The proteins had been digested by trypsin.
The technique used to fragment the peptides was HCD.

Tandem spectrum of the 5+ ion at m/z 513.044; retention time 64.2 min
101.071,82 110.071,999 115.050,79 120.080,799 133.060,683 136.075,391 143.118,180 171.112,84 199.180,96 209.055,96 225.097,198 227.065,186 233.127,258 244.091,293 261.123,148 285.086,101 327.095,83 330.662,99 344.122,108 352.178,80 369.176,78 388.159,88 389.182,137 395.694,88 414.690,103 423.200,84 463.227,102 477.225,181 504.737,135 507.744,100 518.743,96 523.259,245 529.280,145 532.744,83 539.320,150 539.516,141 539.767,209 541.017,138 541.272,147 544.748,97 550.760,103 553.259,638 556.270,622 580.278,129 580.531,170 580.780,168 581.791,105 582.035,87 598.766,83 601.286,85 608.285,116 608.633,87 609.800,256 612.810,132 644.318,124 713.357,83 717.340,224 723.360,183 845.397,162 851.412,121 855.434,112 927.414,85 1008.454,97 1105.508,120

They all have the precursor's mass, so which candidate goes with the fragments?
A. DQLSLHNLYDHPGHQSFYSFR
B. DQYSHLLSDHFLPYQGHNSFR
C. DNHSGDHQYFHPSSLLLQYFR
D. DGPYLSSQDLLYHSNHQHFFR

Option B, DQYSHLLSDHFLPYQGHNSFR. Matched b and y ions by option: 2 for A, 14 for B, 0 for C and 0 for D.

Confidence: confident, 99%
Peak assignments: imm(Q) 101.071, imm(H) 110.071, imm(F) 120.080, imm(Y) 136.075, SH internal 225.097, b2-17 227.065, PY-28 internal 233.127, b2 244.091, PY internal 261.123, y5(2+) 330.662, y9(3+) 369.176, YSH internal 388.159, PYQ internal 389.182, y7-17(2+) 414.690, y7(2+) 423.200, y8(2+) 504.737, y4 523.259, y9-17(2+) 544.748, y9(2+) 553.259, b10(2+) 598.766, y10-17(2+) 601.286, y10(2+) 609.800, y16(3+) 644.318, y6 717.340, y7 845.397, b8-17 927.414, y8 1008.454, y9 1105.508